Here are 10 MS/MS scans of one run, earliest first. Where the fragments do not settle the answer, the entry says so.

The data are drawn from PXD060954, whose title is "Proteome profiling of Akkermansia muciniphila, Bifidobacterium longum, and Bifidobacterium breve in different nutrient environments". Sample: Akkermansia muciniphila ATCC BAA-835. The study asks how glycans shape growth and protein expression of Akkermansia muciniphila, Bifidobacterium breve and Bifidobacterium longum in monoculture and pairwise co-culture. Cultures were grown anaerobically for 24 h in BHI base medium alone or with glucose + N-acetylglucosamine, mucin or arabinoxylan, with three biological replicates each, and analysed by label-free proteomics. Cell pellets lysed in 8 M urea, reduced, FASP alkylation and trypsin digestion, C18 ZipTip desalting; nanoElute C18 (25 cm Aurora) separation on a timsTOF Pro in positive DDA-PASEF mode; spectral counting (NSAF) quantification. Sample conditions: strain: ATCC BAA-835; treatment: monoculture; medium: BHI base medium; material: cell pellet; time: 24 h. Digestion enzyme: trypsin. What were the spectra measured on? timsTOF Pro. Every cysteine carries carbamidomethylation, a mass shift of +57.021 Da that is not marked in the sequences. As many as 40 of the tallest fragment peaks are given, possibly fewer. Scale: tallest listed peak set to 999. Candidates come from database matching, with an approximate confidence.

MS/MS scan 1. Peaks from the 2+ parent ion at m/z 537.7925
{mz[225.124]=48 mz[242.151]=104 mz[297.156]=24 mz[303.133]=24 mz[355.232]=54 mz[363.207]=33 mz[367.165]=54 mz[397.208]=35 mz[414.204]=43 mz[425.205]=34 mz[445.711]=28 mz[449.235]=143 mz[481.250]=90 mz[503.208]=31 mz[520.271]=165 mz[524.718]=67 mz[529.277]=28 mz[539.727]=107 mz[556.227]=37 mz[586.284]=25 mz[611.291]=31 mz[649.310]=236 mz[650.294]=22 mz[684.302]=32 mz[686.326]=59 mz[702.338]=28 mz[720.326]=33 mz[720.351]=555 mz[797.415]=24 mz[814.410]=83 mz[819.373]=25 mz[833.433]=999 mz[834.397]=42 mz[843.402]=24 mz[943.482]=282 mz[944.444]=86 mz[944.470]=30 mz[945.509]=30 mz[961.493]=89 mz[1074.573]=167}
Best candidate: IQLAEASNTK
Certainty: very high
Annotation:
- 833.433: y8
- 720.351: y7
- 943.482: y9-18
- 649.310: y6
- 1074.573: precursor
- 520.271: y5
- 449.235: y4
- 242.151: b2
- 481.250: y9^2
- 961.493: y9
- 355.232: b3
- 225.124: b2-17
- 944.470: y9-17
- 702.338: y7-18
- 529.277: precursor-17^2

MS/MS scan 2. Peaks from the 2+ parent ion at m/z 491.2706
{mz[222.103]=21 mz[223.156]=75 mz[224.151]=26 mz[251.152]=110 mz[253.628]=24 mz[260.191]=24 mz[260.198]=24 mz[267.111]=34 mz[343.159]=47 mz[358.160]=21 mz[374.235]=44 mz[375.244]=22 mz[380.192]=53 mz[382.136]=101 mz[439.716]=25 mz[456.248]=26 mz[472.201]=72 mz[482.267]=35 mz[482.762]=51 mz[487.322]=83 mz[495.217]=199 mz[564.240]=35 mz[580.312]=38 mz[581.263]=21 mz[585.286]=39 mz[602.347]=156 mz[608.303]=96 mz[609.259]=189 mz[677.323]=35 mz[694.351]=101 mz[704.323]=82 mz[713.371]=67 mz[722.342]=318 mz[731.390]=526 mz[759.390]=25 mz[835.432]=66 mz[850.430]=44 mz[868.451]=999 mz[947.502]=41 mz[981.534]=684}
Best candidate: LHEDLNIK
Certainty: very high
Annotation:
- 868.451: y7
- 981.534: precursor
- 731.390: y6
- 722.342: b6
- 495.217: b4
- 602.347: y5
- 251.152: b2
- 694.351: a6
- 382.136: int. HED
- 608.303: b5
- 487.322: y4
- 704.323: b6-18
- 223.156: a2
- 472.201: int. EDLN
- 713.371: y6-18
- 835.432: b7
- 380.192: b3
- 482.762: precursor-17^2
- 343.159: int. DLN
- 374.235: y3
- 850.430: y7-18
- 580.312: a5
- 482.267: precursor-18^2
- 260.198: y2
- 358.160: int. EDL

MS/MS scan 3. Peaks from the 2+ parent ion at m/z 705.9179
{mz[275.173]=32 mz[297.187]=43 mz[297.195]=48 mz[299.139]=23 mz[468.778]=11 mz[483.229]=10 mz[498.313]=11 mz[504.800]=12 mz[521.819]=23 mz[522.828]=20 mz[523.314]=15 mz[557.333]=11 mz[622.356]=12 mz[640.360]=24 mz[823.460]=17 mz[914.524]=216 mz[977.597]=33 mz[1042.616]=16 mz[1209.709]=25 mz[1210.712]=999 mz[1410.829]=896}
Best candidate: SIPAKPLSQTLAGK
Certainty: high
Annotation:
- 1210.712: y12
- 1410.829: precursor
- 914.524: y9
- 275.173: y3
- 640.360: int. PLSQTL
- 521.819: y10^2
- 1042.616: y10
- 557.333: y11^2

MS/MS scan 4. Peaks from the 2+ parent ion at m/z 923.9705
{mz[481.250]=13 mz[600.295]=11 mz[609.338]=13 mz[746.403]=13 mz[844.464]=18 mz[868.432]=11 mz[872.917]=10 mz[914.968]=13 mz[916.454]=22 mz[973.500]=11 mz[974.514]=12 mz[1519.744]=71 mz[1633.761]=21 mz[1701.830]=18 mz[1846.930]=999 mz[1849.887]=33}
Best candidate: LVDNGDFLEVHKDFAK
Certainty: low
Annotation:
- 1846.930: precursor
- 1519.744: y13
- 844.464: y7
- 914.968: precursor-18^2
- 481.250: b5-18
- 973.500: y8

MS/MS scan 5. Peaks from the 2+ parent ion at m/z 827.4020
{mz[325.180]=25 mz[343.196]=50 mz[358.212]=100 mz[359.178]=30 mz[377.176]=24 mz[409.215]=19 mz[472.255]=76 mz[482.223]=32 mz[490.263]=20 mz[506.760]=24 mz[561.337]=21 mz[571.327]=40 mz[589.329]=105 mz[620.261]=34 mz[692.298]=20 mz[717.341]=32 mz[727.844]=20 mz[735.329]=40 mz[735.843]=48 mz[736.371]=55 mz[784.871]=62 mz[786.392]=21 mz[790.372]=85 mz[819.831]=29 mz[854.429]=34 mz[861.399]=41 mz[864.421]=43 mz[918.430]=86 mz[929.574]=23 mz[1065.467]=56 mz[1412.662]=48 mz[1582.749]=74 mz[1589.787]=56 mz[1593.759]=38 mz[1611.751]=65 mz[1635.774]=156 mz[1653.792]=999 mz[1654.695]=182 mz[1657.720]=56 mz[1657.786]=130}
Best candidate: ALGTFVM[Oxidation]GAGLM[Oxidation]DPNK
Certainty: very high
Annotation:
- 1653.792: precursor
- 589.329: b6
- 358.212: y3
- 918.430: y9
- 790.372: y7
- 472.255: b5-18
- 1582.749: y15
- 1065.467: y10
- 736.371: b7
- 343.196: b4
- 1412.662: y13
- 864.421: b9
- 861.399: y8
- 571.327: b6-18
- 735.329: y14^2
- 854.429: y9-64
- 620.261: y5
- 325.180: b4-18
- 561.337: a6
- 490.263: b5

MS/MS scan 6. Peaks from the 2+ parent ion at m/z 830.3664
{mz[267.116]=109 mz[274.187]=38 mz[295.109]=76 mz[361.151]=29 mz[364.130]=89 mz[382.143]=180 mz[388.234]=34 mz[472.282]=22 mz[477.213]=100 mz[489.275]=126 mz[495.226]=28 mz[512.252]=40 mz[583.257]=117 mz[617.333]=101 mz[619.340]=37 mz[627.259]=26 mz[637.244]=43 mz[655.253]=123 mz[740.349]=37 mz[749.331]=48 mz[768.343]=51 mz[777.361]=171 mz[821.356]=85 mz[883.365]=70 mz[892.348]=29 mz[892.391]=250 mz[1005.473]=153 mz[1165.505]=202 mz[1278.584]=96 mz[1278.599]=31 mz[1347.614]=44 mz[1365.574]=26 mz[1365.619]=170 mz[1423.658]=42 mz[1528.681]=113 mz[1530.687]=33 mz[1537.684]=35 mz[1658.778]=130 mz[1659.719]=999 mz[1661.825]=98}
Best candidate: MYSLCLDCGATNVR
Certainty: very high
Annotation:
- 1659.719: precursor
- 892.391: y8
- 1165.505: y10
- 382.143: b3
- 777.361: y7
- 1365.619: y12
- 1005.473: y9
- 489.275: y4
- 655.253: b5
- 583.257: y10^2
- 1528.681: y13
- 267.116: a2
- 617.333: y6
- 477.213: b4-18
- 364.130: b3-18
- 821.356: precursor-18^2
- 295.109: b2
- 883.365: b7
- 768.343: b6
- 1347.614: y12-18
- 637.244: b5-18
- 274.187: y2
- 740.349: a6
- 388.234: y3
- 1278.599: y11
- 361.151: int. SLC
- 495.226: b4
- 627.259: a5

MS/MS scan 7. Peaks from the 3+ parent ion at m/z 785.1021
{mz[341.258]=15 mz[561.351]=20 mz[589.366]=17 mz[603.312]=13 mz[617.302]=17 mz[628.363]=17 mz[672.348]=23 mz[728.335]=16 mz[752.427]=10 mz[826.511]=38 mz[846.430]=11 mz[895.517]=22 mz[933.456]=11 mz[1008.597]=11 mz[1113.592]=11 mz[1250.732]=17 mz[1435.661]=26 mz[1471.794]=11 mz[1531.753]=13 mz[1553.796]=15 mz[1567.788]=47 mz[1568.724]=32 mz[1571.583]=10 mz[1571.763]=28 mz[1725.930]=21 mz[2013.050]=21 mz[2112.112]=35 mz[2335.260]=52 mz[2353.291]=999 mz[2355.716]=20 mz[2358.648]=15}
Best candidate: KLVEGTPAVILEAVSKDEANAAK
Certainty: high
Annotation:
- 2353.291: precursor
- 2112.112: y21
- 895.517: b9
- 1725.930: y17
- 2013.050: y20
- 561.351: b11^2
- 628.363: b6
- 1250.732: b12
- 341.258: b3
- 603.312: y6
- 933.456: y9
- 1008.597: b10
- 846.430: y8

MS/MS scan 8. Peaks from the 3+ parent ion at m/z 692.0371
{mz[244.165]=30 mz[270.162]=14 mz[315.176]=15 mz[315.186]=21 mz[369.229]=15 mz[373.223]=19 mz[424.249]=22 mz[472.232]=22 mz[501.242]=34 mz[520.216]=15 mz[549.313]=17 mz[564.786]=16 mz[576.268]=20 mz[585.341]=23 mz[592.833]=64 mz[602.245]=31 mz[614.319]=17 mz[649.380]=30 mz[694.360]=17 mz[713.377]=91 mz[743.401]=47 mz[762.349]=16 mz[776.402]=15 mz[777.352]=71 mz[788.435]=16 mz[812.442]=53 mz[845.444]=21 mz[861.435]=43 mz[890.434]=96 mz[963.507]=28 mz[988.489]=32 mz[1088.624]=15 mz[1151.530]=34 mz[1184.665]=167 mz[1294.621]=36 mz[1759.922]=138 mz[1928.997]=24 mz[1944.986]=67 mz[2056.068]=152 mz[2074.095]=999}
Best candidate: KWADFEIPFKVEAAPTPK
Certainty: high
Annotation:
- 2074.095: precursor
- 1184.665: y11
- 1759.922: y16
- 890.434: b7
- 713.377: y7
- 777.352: b6
- 592.833: y11^2
- 812.442: y8
- 501.242: b4
- 244.165: y2
- 649.380: y12^2
- 1928.997: y17-17
- 424.249: y4-18
- 315.186: b2
- 373.223: int. PFK
- 520.216: int. WADF

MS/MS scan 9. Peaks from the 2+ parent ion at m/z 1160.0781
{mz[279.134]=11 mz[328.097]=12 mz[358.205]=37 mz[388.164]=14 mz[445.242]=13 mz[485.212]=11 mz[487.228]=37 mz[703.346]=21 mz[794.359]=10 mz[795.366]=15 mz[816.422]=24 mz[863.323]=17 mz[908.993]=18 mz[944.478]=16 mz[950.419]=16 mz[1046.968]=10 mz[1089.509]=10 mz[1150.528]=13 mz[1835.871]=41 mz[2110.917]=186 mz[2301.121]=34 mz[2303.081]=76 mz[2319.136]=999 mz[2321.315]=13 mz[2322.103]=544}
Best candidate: EGGMEPFDIISGPPIHGNIPNK
Certainty: low
Annotation:
- 2319.136: precursor
- 358.205: y3
- 863.323: b8
- 1089.509: b10

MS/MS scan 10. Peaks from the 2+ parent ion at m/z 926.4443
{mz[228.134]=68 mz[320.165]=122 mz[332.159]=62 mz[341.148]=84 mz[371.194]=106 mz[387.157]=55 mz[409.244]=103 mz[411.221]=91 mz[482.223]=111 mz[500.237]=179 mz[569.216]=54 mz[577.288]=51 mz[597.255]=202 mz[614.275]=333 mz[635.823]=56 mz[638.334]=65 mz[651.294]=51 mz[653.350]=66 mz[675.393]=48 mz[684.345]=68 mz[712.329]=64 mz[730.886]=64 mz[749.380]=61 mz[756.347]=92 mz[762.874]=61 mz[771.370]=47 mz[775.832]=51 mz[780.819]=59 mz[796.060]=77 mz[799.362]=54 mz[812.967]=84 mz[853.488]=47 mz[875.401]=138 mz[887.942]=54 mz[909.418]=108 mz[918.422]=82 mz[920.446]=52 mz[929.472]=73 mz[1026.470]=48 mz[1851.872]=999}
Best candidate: EAEGLNPSMIVSNFTDK
Certainty: low
Annotation:
- 1851.872: precursor
- 614.275: b6
- 597.255: b6-17
- 500.237: b5
- 482.223: b5-18
- 371.194: int. AEGL
- 387.157: b4